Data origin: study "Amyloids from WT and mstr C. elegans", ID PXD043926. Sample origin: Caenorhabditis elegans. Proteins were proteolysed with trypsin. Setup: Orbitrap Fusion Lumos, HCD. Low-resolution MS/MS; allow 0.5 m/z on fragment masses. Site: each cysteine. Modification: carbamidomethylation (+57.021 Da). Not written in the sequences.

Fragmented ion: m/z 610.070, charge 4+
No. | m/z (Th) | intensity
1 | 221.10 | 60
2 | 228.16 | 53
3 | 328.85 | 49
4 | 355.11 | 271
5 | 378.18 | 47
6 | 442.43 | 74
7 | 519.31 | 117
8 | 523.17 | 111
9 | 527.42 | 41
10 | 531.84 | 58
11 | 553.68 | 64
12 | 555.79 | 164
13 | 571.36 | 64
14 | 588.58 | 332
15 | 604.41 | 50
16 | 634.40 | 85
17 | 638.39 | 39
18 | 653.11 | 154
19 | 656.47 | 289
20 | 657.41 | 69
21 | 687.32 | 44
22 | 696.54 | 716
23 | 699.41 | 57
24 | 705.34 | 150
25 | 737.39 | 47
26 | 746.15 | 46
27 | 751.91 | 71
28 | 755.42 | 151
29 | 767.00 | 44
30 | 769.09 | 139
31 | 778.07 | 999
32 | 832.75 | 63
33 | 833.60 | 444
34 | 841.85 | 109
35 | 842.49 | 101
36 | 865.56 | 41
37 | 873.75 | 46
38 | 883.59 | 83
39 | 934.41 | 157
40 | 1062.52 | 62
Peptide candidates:
* ALKTIEVQYSELQTKADEQSR [very strong]
Modified residues: none | Elemental formula: C104H173N29O38 | Cleavages seen: 13 of 20 | From protein: Myosin-3 (myo-3, P12844) | Measured neutral mass: 2436.251 Da
Annotated peaks:
mz,ion
328.85,b6^2
442.43,b8^2
519.31,y4
527.42,b5
531.84,y9^2
555.79,y14-H2O^3
588.58,y10^2
634.40,y5
638.39,b6-H2O
653.11,y11^2
656.47,b6
657.41,b6 M+1
696.54,y12^2
705.34,y6
755.42,b7
769.09,y13-H2O^2
778.07,y13^2
833.60,y7
841.85,y14^2
865.56,b8-H2O
883.59,b8
934.41,y8
1062.52,y9